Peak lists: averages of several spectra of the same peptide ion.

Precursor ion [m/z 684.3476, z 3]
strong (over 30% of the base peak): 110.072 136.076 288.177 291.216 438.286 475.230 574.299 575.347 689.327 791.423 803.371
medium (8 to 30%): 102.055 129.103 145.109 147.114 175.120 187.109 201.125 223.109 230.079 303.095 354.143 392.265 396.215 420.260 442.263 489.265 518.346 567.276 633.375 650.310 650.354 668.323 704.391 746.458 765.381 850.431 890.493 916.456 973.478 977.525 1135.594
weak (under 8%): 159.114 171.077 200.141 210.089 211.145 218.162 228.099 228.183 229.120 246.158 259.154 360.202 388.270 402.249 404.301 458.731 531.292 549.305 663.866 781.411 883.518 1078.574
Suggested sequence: [+144.1021]-TNDVDNIGTSVSEHFK[+144.1021]
Confidence: 0.99
Formula: C82[13C]6H139N23[15N]2O31
Theoretical neutral mass: 2050.0211 Da
Share of listed intensity explained: 68%
Residues whose order the peaks leave open: none
Annotated peaks: 102.055 = imm. E; 110.072 = imm. H; 145.109 = intact tag; 159.114 = SV-CO internal; 187.109 = SV internal; 218.162 = a(1); 230.079 = ND internal; 246.158 = b(1); 288.177 = y(3)++; 291.216 = y(1); 354.143 = SEH internal; 360.202 = b(2); 396.215 = y(5)++; 438.286 = y(2); 475.230 = b(3); 489.265 = y(7)++; 574.299 = b(4); 575.347 = y(3); 689.327 = b(5); 704.391 = y(4); 791.423 = y(5); 803.371 = b(6); 890.493 = y(6); 916.456 = b(7); 973.478 = b(8); 977.525 = y(7); 1078.574 = y(8); 1135.594 = y(9)

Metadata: The sample analysed here came from Plasmodium falciparum. MS2 fragmentation method: HCD.